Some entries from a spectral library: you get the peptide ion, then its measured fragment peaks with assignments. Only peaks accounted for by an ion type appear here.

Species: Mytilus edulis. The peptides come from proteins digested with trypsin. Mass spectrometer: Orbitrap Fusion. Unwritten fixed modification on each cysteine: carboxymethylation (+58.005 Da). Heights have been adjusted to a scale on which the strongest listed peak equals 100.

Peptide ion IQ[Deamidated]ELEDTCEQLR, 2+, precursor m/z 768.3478
175.1195 15 y1+
215.1399 75 a2+
225.1242 10 b2-H2O+
231.0979 2 internal Q[Deamidated]E-CO
241.0827 5 internal Q[Deamidated]E-H2O
242.1510 5 internal QL
243.1349 100 b2+
245.0778 2 internal ED
259.0936 16 internal Q[Deamidated]E
288.2047 9 y2+
344.1828 4 a3+
354.1680 14 b3-H2O+
358.1632 2 internal LED
372.1786 65 b3+
399.2410 2 y3-NH3+
416.2644 14 y3+
457.2670 4 a4+
485.2648 7 b4+
501.2221 6 internal Q[Deamidated]ELE
545.3085 11 y4+
689.3007 2 y5-NH3+
706.3239 27 y5+
807.3710 58 y6+
904.3876 6 y7-H2O+
922.3981 85 y7+
1033.4285 14 y8-H2O+
1051.4414 95 y8+
1147.5098 2 y9-NH3+
1164.5250 55 y9+
1275.5562 15 y10-H2O+
1293.5677 49 y10+
1404.5969 6 y11-H2O+
1422.6128 10 y11+
How sure: very strong